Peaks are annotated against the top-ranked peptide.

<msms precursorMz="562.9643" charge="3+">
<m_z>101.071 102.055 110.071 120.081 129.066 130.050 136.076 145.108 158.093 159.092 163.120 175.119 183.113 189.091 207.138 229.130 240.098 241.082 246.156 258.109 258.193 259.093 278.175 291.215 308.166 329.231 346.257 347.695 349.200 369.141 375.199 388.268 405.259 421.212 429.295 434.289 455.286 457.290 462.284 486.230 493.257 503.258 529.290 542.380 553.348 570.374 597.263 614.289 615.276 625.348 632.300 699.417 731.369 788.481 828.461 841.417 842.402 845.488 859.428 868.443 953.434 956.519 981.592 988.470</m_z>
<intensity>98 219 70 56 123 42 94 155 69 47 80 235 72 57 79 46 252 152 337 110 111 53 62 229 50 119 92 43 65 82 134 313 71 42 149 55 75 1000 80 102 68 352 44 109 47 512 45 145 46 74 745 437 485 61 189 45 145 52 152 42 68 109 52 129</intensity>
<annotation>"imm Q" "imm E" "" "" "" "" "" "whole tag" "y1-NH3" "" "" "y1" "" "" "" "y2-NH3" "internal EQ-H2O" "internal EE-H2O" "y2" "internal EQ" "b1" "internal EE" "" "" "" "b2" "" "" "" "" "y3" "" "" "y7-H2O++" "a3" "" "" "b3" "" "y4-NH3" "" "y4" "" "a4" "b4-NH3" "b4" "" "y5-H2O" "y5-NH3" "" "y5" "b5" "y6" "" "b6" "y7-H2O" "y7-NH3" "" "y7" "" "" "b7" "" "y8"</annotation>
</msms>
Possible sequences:
1. [iTRAQ4plex]-IAQLEEQVEQEAR: secure
Mass error: +0.3 ppm; Intensity explained: 74%; Bonds covered: 12 of 12; Protein: Myosin-11 (Myh11, O08638); Species: Mus musculus; Precursor neutral mass: 1685.871 Da; Order not fixed by the main ion series: none

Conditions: Species: Mus musculus. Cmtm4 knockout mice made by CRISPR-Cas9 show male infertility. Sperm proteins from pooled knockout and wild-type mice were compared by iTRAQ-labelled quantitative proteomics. Conditions of this sample: material: sperm; itraq mix: Cmtm4 knockout and wild type. The enzyme used for digestion was trypsin. Mass spectrometer used: Q Exactive.